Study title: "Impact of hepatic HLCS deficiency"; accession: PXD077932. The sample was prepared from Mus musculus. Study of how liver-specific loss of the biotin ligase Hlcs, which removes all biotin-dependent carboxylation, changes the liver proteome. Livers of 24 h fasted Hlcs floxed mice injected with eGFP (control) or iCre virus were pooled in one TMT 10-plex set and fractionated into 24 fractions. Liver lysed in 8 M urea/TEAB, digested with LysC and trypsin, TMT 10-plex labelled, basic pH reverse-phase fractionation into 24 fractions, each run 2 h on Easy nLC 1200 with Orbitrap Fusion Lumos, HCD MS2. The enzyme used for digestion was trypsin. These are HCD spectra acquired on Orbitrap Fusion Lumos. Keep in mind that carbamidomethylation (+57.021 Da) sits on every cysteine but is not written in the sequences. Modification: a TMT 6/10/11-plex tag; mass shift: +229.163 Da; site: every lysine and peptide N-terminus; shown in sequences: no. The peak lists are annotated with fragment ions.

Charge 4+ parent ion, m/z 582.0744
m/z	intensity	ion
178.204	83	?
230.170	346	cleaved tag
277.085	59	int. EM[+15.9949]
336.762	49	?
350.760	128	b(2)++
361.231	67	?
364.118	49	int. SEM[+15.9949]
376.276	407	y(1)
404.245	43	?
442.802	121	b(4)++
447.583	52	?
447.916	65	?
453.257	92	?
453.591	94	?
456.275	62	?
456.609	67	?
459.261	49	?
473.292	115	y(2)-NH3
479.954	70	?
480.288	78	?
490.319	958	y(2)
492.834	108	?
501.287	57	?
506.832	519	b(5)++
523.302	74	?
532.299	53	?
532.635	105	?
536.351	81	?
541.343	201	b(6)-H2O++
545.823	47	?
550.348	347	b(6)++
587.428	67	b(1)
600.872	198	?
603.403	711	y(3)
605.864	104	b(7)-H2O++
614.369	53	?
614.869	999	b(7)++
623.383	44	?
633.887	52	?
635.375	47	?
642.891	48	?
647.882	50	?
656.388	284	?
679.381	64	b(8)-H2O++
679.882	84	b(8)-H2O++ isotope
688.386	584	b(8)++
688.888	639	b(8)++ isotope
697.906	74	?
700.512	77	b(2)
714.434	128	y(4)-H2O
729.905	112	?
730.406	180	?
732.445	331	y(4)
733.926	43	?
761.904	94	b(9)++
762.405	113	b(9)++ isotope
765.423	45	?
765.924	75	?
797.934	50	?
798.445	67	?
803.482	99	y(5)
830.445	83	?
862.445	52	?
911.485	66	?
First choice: KLPSQSEM[+15.9949]M[+15.9949]AEINK
Match probability: 99%
Modifications: oxidation on M8 and oxidation on M9
Calculated monoisotopic mass: 2324.2688 Da
Precursor mass error: -0.1 ppm
Share of listed intensity explained: 71%
Bond coverage: 12 of 13
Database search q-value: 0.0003
Protein match: Flavin-containing monooxygenase 5 (Fmo5, P97872)
Residues: 398-411